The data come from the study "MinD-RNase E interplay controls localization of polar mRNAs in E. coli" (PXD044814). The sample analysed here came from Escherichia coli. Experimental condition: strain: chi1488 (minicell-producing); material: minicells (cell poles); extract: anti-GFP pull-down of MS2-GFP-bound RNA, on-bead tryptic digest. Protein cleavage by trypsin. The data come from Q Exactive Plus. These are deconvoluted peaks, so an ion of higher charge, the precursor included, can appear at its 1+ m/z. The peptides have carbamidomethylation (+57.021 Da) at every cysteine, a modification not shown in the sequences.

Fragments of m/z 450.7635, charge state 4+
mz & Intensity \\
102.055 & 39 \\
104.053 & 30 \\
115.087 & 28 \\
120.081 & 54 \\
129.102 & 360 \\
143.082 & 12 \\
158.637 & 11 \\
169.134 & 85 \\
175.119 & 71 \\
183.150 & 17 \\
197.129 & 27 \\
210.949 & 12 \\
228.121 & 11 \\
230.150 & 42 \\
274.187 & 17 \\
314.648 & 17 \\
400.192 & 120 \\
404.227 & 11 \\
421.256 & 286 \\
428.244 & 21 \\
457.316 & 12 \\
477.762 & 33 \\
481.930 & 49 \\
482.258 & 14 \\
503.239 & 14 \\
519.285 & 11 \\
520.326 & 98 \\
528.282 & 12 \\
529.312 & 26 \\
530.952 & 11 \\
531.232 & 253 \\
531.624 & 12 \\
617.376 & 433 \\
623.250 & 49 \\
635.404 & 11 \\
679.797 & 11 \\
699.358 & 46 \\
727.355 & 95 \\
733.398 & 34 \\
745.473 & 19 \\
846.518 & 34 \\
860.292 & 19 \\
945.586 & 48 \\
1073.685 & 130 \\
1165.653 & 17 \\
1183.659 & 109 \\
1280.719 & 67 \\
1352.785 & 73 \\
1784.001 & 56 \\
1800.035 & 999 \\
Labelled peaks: y1 +R (175.119), y2 +V (274.187), y3 +F (421.256), y4 +V (520.326), y5 +P (617.376), y6 +K (745.473), y7 +T (846.518), y8 +V (945.586), y9 +K (1073.685), y11++ +PV (635.404), b3 +NRE (400.192), b4 +M (531.232), b5++ +P (314.648), b6 +V (727.355), b8++ +KV (477.762), b9++ +T (528.282), b10 +K (1183.659), b11 +P (1280.719), y3-NH3 (404.227), b9-H2O++ (519.285), b10-H2O (1165.653), a4 (503.239), a6 (699.358), precursor (1800.035), internal PV-CO (169.134), internal PV (197.129), internal TK (230.150), internal KVTK (457.316), immonium E (102.055), immonium M (104.053), immonium F (120.081)
Putative IDs:
1. NREMPVKVTKPVFVR (almost certain, 99%)
Elemental formula: C81H138N24O20S; Calculated monoisotopic mass: 1799.0240 Da; Matched intensity: 80%; Cleavages seen: 12 of 14; Protein's organism: Escherichia coli